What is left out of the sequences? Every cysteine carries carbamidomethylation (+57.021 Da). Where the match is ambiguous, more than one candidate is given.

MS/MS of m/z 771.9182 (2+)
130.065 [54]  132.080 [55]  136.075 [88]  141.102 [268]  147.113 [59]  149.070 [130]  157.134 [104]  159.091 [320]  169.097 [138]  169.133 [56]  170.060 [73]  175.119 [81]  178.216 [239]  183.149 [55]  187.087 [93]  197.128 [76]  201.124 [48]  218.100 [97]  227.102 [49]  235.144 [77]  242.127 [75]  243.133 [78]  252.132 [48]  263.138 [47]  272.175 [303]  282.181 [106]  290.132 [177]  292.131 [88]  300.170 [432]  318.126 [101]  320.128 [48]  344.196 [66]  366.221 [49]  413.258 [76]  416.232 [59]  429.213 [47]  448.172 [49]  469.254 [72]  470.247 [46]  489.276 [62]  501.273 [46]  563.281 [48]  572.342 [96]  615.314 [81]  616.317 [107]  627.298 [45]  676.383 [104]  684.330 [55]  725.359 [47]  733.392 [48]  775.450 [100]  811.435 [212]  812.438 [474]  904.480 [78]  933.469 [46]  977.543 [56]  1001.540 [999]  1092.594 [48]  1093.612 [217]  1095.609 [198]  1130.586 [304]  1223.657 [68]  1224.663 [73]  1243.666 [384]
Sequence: IWLEPEVLFSGPR
Certainty: 0.99
Next best: none in contention
Formula: C74H111N17O19
Calculated monoisotopic mass: 1541.8242 Da
Error: -1.5 ppm
Explained intensity: 44%
Cleavages seen: 9 of 12
Source protein: Retinoid isomerohydrolase (RPE65, Q16518)
Peptide ends: one end was not made by the enzyme
Order not shown by the fragments: I1-W2, L8-F9, S10-G11
Peak annotations:
* 159.09 = immonium W
* 175.12 = y1
* 227.10 = int EP
* 243.13 = int LE
* 272.18 = y2
* 292.13 = int FSG
* 300.17 = b2
* 413.26 = b3
* 416.23 = y4
* 429.21 = int WLE
* 501.27 = y9^2
* 676.38 = y6
* 775.45 = y7
* 904.48 = y8
* 1001.54 = y9
* 1130.59 = y10
* 1243.67 = y11

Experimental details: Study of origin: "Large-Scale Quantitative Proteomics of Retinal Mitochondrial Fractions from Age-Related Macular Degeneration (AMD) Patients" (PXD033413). Source organism: Homo sapiens. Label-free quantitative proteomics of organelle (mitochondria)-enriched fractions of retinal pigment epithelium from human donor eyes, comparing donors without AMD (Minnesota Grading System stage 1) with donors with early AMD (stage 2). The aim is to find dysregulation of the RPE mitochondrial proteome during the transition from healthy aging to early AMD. Experimental condition: material: retinal pigment epithelium, organelle-enriched fraction; clinical group: early AMD (Minnesota Grading System stage 2). Proteolysis: trypsin. The experiment used Orbitrap Fusion Lumos as its mass spectrometer.